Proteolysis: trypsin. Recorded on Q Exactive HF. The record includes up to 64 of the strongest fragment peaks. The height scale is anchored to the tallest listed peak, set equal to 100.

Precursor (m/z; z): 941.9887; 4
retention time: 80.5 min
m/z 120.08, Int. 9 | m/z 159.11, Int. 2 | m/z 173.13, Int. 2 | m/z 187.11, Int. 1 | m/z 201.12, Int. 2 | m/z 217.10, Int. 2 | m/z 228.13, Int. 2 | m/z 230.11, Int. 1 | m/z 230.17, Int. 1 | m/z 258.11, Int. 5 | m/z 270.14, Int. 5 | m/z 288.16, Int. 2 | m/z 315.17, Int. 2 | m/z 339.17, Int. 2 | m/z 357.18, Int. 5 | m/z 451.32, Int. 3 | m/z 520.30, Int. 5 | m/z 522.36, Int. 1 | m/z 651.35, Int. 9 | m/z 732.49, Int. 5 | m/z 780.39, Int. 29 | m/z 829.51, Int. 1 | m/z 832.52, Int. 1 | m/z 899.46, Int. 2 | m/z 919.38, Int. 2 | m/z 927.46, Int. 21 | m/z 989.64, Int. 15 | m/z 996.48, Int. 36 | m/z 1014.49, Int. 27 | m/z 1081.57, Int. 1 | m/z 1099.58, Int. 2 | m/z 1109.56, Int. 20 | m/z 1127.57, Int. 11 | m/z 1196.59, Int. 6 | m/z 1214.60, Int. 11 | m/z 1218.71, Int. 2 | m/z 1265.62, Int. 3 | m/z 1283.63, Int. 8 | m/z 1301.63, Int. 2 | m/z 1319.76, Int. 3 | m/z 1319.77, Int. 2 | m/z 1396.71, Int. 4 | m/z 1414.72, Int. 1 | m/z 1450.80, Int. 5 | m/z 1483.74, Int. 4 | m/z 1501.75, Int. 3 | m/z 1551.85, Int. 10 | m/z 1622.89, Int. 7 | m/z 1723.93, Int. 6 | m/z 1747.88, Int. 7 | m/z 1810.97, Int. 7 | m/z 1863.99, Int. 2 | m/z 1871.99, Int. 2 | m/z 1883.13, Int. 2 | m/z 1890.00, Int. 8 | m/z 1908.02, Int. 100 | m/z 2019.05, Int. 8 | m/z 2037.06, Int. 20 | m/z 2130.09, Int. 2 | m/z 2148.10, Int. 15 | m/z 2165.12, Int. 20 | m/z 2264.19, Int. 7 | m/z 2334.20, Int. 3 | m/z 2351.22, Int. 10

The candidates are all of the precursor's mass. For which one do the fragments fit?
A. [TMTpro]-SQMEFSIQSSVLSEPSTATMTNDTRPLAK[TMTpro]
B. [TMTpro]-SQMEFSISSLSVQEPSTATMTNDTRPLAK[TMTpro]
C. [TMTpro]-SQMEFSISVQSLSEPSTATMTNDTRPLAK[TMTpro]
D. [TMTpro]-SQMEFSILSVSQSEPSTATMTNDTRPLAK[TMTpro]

Result: B, [TMTpro]-SQMEFSISSLSVQEPSTATMTNDTRPLAK[TMTpro]. Tally of matched b and y ions: 19 for A, 26 for B, 20 for C and 19 for D.

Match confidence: very high, 99%
Annotated peaks: 1908.02 = y15, 996.48 = b6-H2O, 780.39 = b4, 1014.49 = b6, 927.46 = b5, 2037.06 = y16, 1109.56 = b7-H2O, 2165.12 = y17, 989.64 = y6, 2148.10 = y17-NH3, 1127.57 = b7, 1214.60 = b8, 2351.22 = y19, 1551.85 = y11, 120.08 = F immonium, 651.35 = b3, 1890.00 = y15-H2O, 2019.05 = y16-H2O, 1283.63 = b9-H2O, 1622.89 = y12, 1810.97 = y14, 2264.19 = y18, 1196.59 = b8-H2O, 1723.93 = y13, 520.30 = b2, 1450.80 = y10, 357.18 = int. VQE, 732.49 = y4, 270.14 = int. SIS-H2O, 258.11 = int. QE, 1396.71 = b10-H2O, 1483.74 = b11-H2O, 1319.76 = y9, 451.32 = y1, 2334.20 = y19-NH3, 1501.75 = b11, 201.12 = int. SI, 1218.71 = y8, 173.13 = int. SI-CO, 159.11 = int. SV-CO, 288.16 = int. SIS, 315.17 = int. SVQ, 1301.63 = b9, 339.17 = int. VQE-H2O, 228.13 = int. VQ, 1099.58 = a7, 899.46 = a5, 230.11 = int. QE-CO, 187.11 = int. SV, 1414.72 = b10, 522.36 = y2